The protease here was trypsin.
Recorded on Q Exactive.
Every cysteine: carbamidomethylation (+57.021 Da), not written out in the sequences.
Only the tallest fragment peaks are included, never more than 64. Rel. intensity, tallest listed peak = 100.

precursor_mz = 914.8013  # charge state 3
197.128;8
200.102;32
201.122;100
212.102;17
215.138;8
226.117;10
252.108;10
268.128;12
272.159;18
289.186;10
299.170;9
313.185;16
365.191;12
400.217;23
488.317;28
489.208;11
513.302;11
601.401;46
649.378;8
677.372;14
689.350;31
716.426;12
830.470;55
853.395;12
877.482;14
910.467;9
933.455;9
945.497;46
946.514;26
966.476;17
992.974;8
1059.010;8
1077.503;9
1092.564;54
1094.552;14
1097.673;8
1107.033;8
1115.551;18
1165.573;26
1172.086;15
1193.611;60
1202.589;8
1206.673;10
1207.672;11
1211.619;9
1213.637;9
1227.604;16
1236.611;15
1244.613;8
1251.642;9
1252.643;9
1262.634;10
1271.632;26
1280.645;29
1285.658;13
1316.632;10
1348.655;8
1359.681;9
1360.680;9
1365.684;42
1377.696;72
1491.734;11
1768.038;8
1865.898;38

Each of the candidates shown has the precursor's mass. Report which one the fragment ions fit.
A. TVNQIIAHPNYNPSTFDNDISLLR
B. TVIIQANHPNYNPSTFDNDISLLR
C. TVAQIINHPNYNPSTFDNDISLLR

Choice C (TVAQIINHPNYNPSTFDNDISLLR).

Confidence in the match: confident
Peak assignments: 488.317: y4 | 601.401: y5 +I | 716.426: y6 +D | 830.470: y7 +N | 945.497: y8 +D | 1092.564: y9 +F | 1193.611: y10 +T | 1280.645: y11 +S | 1377.696: y12 +P | 689.350: y12²⁺ | 1491.734: y13 +N | 1865.898: y16 +PNY | 933.455: y16²⁺ | 1059.010: y18²⁺ +NH | 1115.551: y19²⁺ +I | 1172.086: y20²⁺ +I | 1271.632: y22²⁺ +AQ | 201.122: b2 +TV | 272.159: b3 +A | 400.217: b4 +Q | 513.302: b5 +I | 877.482: b8 +INH | 1251.642: b11 +PNY | 1365.684: b12 +N | 1262.634: y11-H2O | 1359.681: y12-H2O | 1360.680: y12-NH3 | 992.974: y17-H2O²⁺ | 1107.033: y19-NH3²⁺ | 1227.604: y21-NH3²⁺ | 1348.655: b12-NH3 | 200.102: internal AQ | 212.102: internal PN | 252.108: internal NH | 299.170: internal VAQ | 313.185: internal AQI | 365.191: internal INH | 489.208: internal PNYN | 1252.643: b11+i